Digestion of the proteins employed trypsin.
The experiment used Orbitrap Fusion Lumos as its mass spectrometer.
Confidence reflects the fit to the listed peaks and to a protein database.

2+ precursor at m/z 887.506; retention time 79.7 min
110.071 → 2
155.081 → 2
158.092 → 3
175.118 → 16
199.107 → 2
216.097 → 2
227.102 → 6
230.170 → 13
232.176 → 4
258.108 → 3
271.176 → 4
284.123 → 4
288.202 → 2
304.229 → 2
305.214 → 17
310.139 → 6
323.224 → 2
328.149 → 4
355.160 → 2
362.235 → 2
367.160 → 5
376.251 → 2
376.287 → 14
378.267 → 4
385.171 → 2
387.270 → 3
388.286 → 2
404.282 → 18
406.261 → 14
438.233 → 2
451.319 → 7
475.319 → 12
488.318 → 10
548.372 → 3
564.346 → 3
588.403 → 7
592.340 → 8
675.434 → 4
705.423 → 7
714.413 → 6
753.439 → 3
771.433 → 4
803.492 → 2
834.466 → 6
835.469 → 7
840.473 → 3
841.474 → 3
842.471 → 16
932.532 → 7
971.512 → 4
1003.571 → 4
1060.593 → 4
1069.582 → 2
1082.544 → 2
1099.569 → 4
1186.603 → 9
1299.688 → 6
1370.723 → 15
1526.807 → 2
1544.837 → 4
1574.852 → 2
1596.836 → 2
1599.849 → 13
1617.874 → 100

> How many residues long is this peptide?
14 amino acid residues.

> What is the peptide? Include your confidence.
[TMTpro]-VALSQEAGPETVLR
ID confidence: 99%

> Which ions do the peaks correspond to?
175.118 y1 +R
288.202 y2 +L
387.270 y3 +V
488.318 y4 +T
714.413 y6 +PE
771.433 y7 +G
842.471 y8 +A
971.512 y9 +E
1099.569 y10 +Q
1186.603 y11 +S
1299.688 y12 +L
1370.723 y13 +A
404.282 b1 +[TMTpro]-V
475.319 b2 +A
588.403 b3 +L
675.434 b4 +S
803.492 b5 +Q
932.532 b6 +E
1003.571 b7 +A
1060.593 b8 +G
158.092 y1-NH3
271.176 y2-NH3
1082.544 y10-NH3
376.287 a1
258.108 int EAG
284.123 int GPE
310.139 int PET-H2O
328.149 int PET
355.160 int EAGP
385.171 int GPET
305.214 tag ion